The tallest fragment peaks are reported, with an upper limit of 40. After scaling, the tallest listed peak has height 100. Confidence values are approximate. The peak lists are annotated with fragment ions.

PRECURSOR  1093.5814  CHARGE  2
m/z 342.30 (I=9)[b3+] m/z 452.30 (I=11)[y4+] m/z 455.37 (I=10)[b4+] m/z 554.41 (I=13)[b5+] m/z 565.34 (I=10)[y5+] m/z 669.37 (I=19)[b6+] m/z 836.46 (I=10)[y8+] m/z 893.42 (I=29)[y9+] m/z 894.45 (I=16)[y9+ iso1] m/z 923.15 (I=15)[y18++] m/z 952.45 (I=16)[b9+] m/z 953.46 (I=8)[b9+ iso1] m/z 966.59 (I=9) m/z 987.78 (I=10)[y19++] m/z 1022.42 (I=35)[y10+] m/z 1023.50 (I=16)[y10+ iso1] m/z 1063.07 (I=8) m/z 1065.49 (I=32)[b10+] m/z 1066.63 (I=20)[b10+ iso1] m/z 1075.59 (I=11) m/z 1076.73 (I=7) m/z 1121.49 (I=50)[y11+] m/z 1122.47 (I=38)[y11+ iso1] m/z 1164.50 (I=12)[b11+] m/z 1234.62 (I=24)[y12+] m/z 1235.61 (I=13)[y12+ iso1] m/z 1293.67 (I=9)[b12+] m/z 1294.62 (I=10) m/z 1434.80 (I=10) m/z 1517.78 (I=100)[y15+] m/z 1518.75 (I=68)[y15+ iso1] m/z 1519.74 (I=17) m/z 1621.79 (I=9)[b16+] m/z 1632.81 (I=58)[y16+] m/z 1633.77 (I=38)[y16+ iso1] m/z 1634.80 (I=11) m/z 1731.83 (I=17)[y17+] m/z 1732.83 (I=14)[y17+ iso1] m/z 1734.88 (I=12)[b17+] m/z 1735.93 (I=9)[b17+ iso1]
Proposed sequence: IVEIVDPDAIVEGGDVLFTGK (confidence 0.99)
Formula: C99H160N22O33
Calculated monoisotopic mass: 2185.1518 Da
Error: -1.6 ppm
Matched intensity: 90%
Backbone bonds with an ion: 12 of 20
Residues whose order the peaks leave open: I1-V2, P7-A9, G14-V16, F18-K21

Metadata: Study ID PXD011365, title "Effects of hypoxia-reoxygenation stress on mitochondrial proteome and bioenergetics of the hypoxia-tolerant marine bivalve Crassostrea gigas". The sample was prepared from Magallana gigas. Proteins were proteolysed with trypsin. Expect fragment mass errors of up to 0.5 m/z.